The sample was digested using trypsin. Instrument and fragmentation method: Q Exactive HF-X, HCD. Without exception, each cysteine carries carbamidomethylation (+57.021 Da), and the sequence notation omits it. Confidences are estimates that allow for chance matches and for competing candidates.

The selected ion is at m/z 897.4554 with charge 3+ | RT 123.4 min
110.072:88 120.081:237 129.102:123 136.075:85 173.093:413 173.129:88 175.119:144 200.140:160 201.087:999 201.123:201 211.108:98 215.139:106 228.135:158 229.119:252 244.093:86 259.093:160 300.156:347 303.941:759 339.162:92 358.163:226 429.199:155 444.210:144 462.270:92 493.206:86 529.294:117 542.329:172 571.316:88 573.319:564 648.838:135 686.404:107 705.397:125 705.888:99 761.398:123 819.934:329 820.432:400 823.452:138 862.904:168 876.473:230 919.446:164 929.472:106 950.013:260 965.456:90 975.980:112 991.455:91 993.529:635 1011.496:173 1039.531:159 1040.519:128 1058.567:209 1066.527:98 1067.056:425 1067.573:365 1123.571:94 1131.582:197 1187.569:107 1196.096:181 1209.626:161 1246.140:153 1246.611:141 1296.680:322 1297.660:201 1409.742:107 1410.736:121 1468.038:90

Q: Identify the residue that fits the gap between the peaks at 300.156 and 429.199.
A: The spacing of 129.043 matches glutamate (E), whose residue mass is 129.043.

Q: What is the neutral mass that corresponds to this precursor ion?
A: 2689.344 Da, found by subtracting 1.00728 from the m/z and multiplying the difference by 3.

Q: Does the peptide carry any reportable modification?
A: Negative.

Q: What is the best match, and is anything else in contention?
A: AEVEEFSFITQLSGLTDHLPVAMR
Certainty: 0.99

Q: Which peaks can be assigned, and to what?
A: y1 = 175.119, y5 = 573.319, y6 = 686.404, y7 = 823.452, y9 = 1039.531, y11 = 1209.626, y12 = 1296.680, y12++ = 648.838, y13 = 1409.742, y15++ = 819.934, y16++ = 876.473, y17++ = 950.013, y18++ = 993.529, y19++ = 1067.056, y20++ = 1131.582, y21++ = 1196.096, b2 = 201.087, b3 = 300.156, b4 = 429.199, y19-NH3++ = 1058.567, y21-NH3++ = 1187.569, a2 = 173.093, int LS-CO = 173.129, int LS = 201.123, int EV-H2O = 211.108, int IT = 215.139, int EV = 229.119, int EE = 259.093, int EVE = 358.163, imm H = 110.072, imm F = 120.081, y15++ isotope = 820.432, y13 isotope = 1410.736

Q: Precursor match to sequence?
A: The theoretical m/z is 897.4547, which gives an error of +0.8 ppm.

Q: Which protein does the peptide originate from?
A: Sphingomyelin phosphodiesterase 3 (Smpd3, Q9JJY3), residues 622 to 645.

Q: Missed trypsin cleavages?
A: There are none.

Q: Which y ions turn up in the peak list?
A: y1, y5, y6, y7, y9, y11, y12, y13, y15, y16, y17, y18, y19, y20 and y21.